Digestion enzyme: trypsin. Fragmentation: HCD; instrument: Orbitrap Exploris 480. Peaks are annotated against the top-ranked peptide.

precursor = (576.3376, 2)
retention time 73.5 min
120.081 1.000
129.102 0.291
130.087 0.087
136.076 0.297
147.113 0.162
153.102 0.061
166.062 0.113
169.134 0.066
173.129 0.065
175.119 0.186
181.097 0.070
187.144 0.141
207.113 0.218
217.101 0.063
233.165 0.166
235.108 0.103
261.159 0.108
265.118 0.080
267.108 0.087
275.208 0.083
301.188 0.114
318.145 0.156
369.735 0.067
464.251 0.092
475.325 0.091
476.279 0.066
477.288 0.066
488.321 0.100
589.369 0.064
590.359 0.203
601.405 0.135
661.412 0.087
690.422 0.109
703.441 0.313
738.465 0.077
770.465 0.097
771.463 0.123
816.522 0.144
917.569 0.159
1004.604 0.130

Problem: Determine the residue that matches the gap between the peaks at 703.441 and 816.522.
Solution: The gap equals 113.081 and corresponds to leucine or isoleucine (L/I), which has a residue mass of 113.084.

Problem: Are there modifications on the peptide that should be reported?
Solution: No, there is none to report.

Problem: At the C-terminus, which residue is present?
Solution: Residue: lysine (K).

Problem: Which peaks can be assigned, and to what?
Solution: 147.11 y1 +K | 275.21 y2 +K | 475.33 y4 +SL | 590.36 y5 +D | 703.44 y6 +I | 816.52 y7 +I | 917.57 y8 +T | 1004.60 y9 +S | 235.11 b2 +FS | 129.10 y1-H2O | 130.09 y1-NH3 | 217.10 b2-H2O | 318.15 b3-H2O | 207.11 a2 | 120.08 F immonium

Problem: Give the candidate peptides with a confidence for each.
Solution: FSTIIDSLKK (near certain)

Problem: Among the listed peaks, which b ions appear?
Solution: b2.

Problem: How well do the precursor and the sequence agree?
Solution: By calculation the m/z is 576.3372, which means an error of +0.8 ppm.